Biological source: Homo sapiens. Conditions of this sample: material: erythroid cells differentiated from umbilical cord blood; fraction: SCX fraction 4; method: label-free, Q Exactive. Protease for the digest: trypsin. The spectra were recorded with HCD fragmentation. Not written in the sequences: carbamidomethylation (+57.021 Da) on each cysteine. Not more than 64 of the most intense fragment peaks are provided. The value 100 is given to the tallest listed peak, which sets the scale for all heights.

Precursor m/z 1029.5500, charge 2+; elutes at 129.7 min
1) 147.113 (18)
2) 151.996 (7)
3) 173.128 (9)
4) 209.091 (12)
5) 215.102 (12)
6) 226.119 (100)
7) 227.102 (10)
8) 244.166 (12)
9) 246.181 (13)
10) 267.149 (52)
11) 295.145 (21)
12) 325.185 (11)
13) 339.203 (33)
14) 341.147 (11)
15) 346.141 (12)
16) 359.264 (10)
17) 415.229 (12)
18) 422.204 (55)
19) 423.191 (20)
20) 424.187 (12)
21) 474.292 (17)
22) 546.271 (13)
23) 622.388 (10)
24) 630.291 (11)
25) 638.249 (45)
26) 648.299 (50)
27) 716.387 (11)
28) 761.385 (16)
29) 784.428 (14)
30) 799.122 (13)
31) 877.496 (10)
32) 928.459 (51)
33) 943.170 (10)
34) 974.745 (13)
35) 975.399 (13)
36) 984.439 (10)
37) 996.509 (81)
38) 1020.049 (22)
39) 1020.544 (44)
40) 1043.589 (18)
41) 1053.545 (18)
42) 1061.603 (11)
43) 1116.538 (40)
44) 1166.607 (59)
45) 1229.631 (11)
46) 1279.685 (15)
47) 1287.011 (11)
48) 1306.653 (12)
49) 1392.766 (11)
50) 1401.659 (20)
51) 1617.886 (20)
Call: QPVDPQLLGIPDYFDIVK selected as M+1
P(correct): 0.90
Other possibilities: none found
Modifications: none | Calculated monoisotopic mass: 2056.0881 Da | Explained intensity: 64% | Measured neutral mass: 2057.085 Da (M+1 peak)
Ions assigned: 147.113 (y1), 209.091 (b2-NH3), 215.102 (internal-VD), 226.119 (b2), 246.181 (y2), 325.185 (b3), 339.203 (internal-PQL), 341.147 (internal-DPQ), 359.264 (y3), 422.204 (b4-H2O), 423.191 (b4-NH3), 474.292 (y4), 622.388 (internal-PQLLGI), 638.249 (internal-PDYFD), 648.299 (b6-NH3), 761.385 (b7-NH3), 784.428 (y6), 996.509 (y8), 1020.049 (precursor-H2O²⁺), 1020.544 (precursor-NH3²⁺), 1043.589 (b10-H2O), 1061.603 (b10), 1166.607 (y10), 1279.685 (y11), 1392.766 (y12), 1617.886 (y14)